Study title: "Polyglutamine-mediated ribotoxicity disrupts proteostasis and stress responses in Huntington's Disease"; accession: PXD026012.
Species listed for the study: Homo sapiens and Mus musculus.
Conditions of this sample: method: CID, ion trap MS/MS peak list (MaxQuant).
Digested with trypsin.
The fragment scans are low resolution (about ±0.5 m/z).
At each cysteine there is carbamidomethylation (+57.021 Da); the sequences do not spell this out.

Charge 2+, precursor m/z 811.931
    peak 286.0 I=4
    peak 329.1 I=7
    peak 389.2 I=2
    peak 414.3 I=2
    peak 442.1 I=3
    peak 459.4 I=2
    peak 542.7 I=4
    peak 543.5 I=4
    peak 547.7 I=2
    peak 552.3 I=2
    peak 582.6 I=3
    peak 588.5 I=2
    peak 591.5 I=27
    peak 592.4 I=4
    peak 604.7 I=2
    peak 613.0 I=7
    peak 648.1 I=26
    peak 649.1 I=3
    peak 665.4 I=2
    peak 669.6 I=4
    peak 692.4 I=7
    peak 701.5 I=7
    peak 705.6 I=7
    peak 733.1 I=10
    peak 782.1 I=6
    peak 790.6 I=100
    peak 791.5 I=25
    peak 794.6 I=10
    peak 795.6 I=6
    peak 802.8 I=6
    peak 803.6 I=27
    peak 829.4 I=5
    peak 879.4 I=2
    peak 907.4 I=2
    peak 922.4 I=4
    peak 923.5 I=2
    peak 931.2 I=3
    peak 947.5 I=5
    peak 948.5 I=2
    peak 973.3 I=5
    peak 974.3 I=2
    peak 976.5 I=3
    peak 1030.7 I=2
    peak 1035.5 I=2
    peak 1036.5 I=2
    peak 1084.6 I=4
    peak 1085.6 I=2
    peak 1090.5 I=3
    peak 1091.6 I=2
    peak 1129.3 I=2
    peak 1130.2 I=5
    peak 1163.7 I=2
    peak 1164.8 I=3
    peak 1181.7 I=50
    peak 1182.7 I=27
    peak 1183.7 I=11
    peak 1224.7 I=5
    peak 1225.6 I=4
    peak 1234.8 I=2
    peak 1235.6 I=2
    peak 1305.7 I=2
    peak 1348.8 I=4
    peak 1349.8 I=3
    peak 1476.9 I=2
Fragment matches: y10 at 1181.7; y10+i at 1182.7; y10²⁺ at 591.5; y11²⁺ at 648.1; y6 at 701.5; b3 at 329.1; y8 at 947.5; b8 at 922.4; y9 at 1084.6; b12 at 1348.8; b12+i at 1349.8; b9 at 1035.5; b11 at 1235.6; y10-H2O at 1163.7; y8+i at 948.5; b8+i at 923.5; y9+i at 1085.6; b9+i at 1036.5; y4 at 459.4; a4 at 414.3
Top hit: [Carbamyl]-AVDIPHMDIEALKK (very likely)
Calculated monoisotopic mass: 1621.8498 Da | Share of listed intensity explained: 37% | Backbone bonds with an ion: 9 of 13 | Precursor neutral mass: 1621.847 Da | Residues whose order the peaks leave open: A1-D3, M7-D8